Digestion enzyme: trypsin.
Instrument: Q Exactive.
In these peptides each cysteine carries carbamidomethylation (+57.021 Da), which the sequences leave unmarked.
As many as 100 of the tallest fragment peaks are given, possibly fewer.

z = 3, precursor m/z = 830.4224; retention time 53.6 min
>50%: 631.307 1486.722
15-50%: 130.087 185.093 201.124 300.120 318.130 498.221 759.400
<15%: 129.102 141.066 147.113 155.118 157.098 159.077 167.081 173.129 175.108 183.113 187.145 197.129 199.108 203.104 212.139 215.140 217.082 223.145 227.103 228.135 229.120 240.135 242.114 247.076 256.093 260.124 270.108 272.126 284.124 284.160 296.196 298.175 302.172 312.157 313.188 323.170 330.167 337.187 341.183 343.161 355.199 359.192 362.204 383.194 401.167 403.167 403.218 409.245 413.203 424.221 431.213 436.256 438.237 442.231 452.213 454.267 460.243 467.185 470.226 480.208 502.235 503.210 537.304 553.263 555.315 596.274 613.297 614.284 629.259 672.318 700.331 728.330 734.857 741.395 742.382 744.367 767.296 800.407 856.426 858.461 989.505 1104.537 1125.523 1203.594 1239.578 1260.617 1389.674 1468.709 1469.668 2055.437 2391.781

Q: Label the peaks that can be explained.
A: 147.113 [y1 +K] | 362.204 [y3 +NT] | 631.307 [y6 +PGD] | 759.400 [y7 +K] | 858.461 [y8 +V] | 989.505 [y9 +M] | 1104.537 [y10 +D] | 1203.594 [y11 +V] | 1260.617 [y12 +G] | 1389.674 [y13 +E] | 1486.722 [y14 +P] | 800.407 [y15++ +L] | 203.104 [b2 +TT] | 318.130 [b3 +D] | 431.213 [b4 +I] | 129.102 [y1-H2O] | 130.087 [y1-NH3] | 613.297 [y6-H2O] | 614.284 [y6-NH3] | 741.395 [y7-H2O] | 742.382 [y7-NH3] | 1468.709 [y14-H2O] | 734.857 [y14-H2O++] | 185.093 [b2-H2O] | 300.120 [b3-H2O] | 413.203 [b4-H2O] | 672.318 [b7-H2O] | 175.108 [a2] | 403.218 [a4] | 141.066 [internal TG-H2O] | 157.098 [internal GV] | 159.077 [internal TG] | 173.129 [internal TV-CO] | 183.113 [internal TV-H2O] | 187.145 [internal IT-CO] | 197.129 [internal IT-H2O] | 199.108 [internal PE-CO] | 201.124 [internal TV] | 215.140 [internal IT] | 217.082 [internal TD] | 227.103 [internal PE] | 229.120 [internal DI] | 242.114 [internal TGT-H2O] | 247.076 [internal DM] | 260.124 [internal TGT] | 270.108 [internal PGD] | 272.126 [internal GVD] | 284.124 [internal PEG] | 284.160 [internal TVT-H2O] | 302.172 [internal TVT] | 312.157 [internal TDI-H2O] | 330.167 [internal TDI] | 359.192 [internal TGTV] | 383.194 [internal PEGV] | 401.167 [internal EGVD] | 403.167 [internal GVDM] | 498.221 [internal PEGVD] | 629.259 [internal PEGVDM]

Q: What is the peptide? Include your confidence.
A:
1. TTDITGTVTLPEGVDMVKPGDNTK 0.99

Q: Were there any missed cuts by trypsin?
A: Zero missed sites.

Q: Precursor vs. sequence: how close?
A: The theoretical m/z is 830.4195, which gives an error of +3.5 ppm.

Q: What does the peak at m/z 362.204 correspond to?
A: Ion y3 is the peak at m/z 362.204: the last 3 residues (NTK), charge 1+.